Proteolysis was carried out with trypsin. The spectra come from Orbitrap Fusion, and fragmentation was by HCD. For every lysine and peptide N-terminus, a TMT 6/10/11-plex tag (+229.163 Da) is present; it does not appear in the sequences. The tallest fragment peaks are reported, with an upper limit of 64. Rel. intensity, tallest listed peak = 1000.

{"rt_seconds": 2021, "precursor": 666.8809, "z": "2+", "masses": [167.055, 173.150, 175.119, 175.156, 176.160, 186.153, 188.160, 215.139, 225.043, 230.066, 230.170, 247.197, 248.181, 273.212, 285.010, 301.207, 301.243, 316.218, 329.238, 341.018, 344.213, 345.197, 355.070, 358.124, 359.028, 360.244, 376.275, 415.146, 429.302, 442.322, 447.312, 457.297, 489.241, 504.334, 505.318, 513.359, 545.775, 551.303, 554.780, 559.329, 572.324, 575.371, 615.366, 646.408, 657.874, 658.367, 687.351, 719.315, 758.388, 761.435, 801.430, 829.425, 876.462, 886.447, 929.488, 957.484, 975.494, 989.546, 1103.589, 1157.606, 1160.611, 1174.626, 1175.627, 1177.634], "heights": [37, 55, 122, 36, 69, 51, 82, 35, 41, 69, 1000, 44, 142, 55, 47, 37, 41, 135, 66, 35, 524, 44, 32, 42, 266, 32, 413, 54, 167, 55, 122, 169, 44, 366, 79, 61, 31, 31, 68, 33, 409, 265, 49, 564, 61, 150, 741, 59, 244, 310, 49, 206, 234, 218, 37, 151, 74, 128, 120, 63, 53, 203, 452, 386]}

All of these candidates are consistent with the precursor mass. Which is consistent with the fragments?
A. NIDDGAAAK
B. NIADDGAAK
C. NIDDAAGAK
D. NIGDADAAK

Selected: C, NIDDAAGAK.

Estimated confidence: 0.99
Identified fragments: y1 = 376.28, y2 = 447.31, y3 = 504.33, y4 = 575.37, y5 = 646.41, y6 = 761.44, y7 = 876.46, y8 = 989.55, b1 = 344.21, b2 = 457.30, b3 = 572.32, b4 = 687.35, b5 = 758.39, b6 = 829.43, b7 = 886.45, b8 = 957.48, a1 = 316.22, a2 = 429.30, a6 = 801.43, a8 = 929.49, prec-H2O^2 = 657.87, prec-NH3^2 = 658.37, tag ion = 230.17